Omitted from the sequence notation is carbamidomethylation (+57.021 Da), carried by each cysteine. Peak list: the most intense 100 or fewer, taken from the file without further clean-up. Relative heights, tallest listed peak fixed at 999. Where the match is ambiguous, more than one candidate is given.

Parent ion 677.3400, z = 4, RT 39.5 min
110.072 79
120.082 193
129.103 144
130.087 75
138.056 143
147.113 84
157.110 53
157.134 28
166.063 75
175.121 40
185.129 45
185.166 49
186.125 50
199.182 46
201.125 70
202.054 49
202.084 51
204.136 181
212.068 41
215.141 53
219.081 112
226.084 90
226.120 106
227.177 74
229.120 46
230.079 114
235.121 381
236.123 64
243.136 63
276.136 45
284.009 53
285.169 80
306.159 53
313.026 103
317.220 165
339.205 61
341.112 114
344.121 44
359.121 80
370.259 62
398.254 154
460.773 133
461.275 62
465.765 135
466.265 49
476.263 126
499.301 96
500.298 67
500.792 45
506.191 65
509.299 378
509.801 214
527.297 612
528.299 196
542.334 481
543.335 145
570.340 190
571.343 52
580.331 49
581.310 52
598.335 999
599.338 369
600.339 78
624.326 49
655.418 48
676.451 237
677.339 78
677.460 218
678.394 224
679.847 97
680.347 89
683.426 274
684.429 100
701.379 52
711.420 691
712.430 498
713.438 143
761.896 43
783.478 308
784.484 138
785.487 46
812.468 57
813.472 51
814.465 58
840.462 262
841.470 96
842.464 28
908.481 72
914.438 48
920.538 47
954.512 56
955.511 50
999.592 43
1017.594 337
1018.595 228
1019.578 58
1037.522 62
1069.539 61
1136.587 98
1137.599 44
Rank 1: RQLEALENDNFQDDPHAGLPQLGK picked at isotope +1
Reliability: 0.45
Alternative assignments: RQLEALENDN[Deamidated]FQDDPHAGLPQLGK, probability 0.35; RQLEALENDNFQ[Deamidated]DDPHAGLPQLGK, probability 0.05
Taxon: Homo sapiens
Fragment assignments (top candidate): 110.072 -> imm(H), 120.082 -> imm(F), 129.103 -> y1-18, 130.087 -> y1-17, 147.113 -> y1, 157.134 -> internal-AL-28, 185.129 -> internal-AL, 186.125 -> y2-18, 202.084 -> internal-ND-28, 204.136 -> y2, 215.141 -> internal-LE-28, 226.120 -> internal-PQ, 230.079 -> internal-ND, 235.121 -> internal-PH, 236.123 -> internal-PH M+1, 243.136 -> internal-LE, 276.136 -> internal-FQ, 285.169 -> b2, 306.159 -> internal-PHA, 317.220 -> y3, 339.205 -> internal-LPQ, 341.112 -> internal-END-18, 344.121 -> internal-NDN, 359.121 -> internal-END, 370.259 -> a3, 398.254 -> b3, 460.773 -> y9^2, 461.275 -> y9^2 M+1, 476.263 -> internal-PHAGL, 499.301 -> a4, 506.191 -> internal-FQDD, 509.299 -> y10^2, 509.801 -> y10^2 M+1, 527.297 -> b4, 528.299 -> b4 M+1, 542.334 -> y5, 543.335 -> y5 M+1, 570.340 -> a5, 571.343 -> a5 M+1, 581.310 -> b5-17, 598.335 -> b5, 599.338 -> b5 M+1, 600.339 -> b5 M+2, 624.326 -> y12^2, 655.418 -> y6, 679.847 -> y13-17^2, 680.347 -> y13-17^2 M+1, 683.426 -> a6, 684.429 -> a6 M+1, 711.420 -> b6, 761.896 -> y14^2, 783.478 -> y8, 784.484 -> y8 M+1, 785.487 -> y8 M+2, 812.468 -> a7, 813.472 -> a7 M+1, 840.462 -> b7, 841.470 -> b7 M+1, 920.538 -> y9, 954.512 -> b8, 955.511 -> b8 M+1, 1017.594 -> y10, 1018.595 -> y10 M+1, 1069.539 -> b9

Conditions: Sample species: Homo sapiens. Peptide fragmentation: HCD.